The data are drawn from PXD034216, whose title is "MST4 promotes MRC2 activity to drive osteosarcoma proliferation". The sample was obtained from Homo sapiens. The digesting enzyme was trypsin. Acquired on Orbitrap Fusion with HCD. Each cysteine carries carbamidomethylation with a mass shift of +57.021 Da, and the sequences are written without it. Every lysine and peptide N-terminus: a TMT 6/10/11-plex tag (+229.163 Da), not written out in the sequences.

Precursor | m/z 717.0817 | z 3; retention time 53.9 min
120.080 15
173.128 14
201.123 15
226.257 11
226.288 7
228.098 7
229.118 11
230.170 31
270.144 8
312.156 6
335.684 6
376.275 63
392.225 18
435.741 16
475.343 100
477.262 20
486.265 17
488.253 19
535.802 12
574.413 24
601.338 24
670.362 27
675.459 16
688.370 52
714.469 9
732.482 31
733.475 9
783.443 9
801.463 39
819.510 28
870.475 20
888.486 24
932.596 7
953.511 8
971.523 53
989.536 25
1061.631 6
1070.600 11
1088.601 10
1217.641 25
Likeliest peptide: EEISLSTVELSGTVVK
How sure: very strong, 99%
Molecular formula: C89[13C]8H167N19[15N]2O32
Calculated monoisotopic mass: 2148.2295 Da
Bond coverage: 13 of 15
Order taken from the database: E1-E2, L5-S6
Explained peaks: 376.275 y1, 475.343 y2, 574.413 y3, 675.459 y4, 732.482 y5, 819.510 y6, 932.596 y7, 1061.631 y8, 488.253 b2, 601.338 b3, 688.370 b4, 888.486 b6, 989.536 b7, 1088.601 b8, 1217.641 b9, 714.469 y5-H2O, 670.362 b4-H2O, 783.443 b5-H2O, 870.475 b6-H2O, 971.523 b7-H2O, 1070.600 b8-H2O, 173.128 int. IS-CO, 201.123 int. IS, 229.118 int. VE, 230.170 tag ion